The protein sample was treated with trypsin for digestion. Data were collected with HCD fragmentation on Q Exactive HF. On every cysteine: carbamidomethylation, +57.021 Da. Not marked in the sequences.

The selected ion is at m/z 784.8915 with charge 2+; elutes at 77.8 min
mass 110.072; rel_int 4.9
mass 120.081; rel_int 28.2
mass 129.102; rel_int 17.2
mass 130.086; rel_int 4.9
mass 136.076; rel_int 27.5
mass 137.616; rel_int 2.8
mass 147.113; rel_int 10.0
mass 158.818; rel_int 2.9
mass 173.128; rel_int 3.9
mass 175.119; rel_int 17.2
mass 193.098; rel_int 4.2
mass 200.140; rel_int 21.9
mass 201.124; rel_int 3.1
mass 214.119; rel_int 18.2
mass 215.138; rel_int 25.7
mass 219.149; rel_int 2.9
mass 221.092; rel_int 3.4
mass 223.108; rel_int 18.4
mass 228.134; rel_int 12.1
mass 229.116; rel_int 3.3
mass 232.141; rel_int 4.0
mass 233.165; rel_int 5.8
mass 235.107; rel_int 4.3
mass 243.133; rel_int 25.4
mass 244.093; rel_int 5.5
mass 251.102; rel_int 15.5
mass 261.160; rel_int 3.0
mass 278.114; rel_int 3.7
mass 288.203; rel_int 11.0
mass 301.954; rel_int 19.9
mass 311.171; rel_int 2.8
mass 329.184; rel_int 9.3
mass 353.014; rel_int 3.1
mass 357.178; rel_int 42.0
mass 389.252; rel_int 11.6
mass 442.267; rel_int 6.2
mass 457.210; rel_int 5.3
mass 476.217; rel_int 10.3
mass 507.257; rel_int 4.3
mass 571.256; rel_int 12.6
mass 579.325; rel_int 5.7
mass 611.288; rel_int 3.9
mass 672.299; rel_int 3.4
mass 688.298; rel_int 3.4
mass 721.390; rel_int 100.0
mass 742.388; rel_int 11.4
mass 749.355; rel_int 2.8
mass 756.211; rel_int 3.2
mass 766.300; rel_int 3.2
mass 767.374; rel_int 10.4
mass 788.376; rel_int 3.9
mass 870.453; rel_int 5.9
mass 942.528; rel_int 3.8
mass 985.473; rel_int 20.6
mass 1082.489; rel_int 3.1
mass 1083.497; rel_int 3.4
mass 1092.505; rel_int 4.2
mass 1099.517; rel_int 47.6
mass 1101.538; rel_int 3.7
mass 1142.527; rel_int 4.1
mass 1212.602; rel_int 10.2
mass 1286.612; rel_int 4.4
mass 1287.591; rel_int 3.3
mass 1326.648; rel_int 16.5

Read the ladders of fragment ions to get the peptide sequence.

The precursor at m/z 784.8915, charge 2+, has a neutral mass of 1567.768 Da.

y series, C-terminal end first, starting from the mass of water plus a proton (19.018):
y1 175.119: +156.101 = R
y2 288.203: +113.084 = L/I
y3 389.252: +101.049 = T
y4 579.325: +190.073 = W(+3.99)
y5 742.388: +163.063 = Y
y6 870.453: +128.065 = Q
y7 985.473: +115.020 = D
y8 1099.517: +114.044 = N
y9 1212.602: +113.085 = L/I
y10 1326.648: +114.046 = N
Between the last y ion and the whole peptide (MH+): 242.13 = a gap that may be E + L/I, or K + N (this step gives no order)

b series, read from the N-terminus, beginning at a proton (1.007):
b2 243.133: +242.126 = a gap that may be E + L/I, or K + N (this step gives no order)
b3 357.178: +114.045 = N

From these steps alone: <gap 242.126>NLNDQYW[Trp->Kynurenin]TLR. Any L could be I.

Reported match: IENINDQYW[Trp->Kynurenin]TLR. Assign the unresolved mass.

242.126: IE, 242.127 by calculation
Peptide mass: 1567.763 Da (calculated).

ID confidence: probable
Annotated peaks: 136.076: imm Y | 175.119: y1+ | 200.140: int NI-CO | 215.138: a2+ | 228.134: int NI | 243.133: b2+ | 244.093: int EN | 288.203: y2+ | 329.184: a3+ | 357.178: b3+ | 389.252: y3+ | 579.325: y4+ | 742.388: y5+ | 870.453: y6+ | 985.473: y7+ | 1082.489: y8-NH3+ | 1083.497: y8-NH3+ isotope | 1099.517: y8+ | 1212.602: y9+ | 1326.648: y10+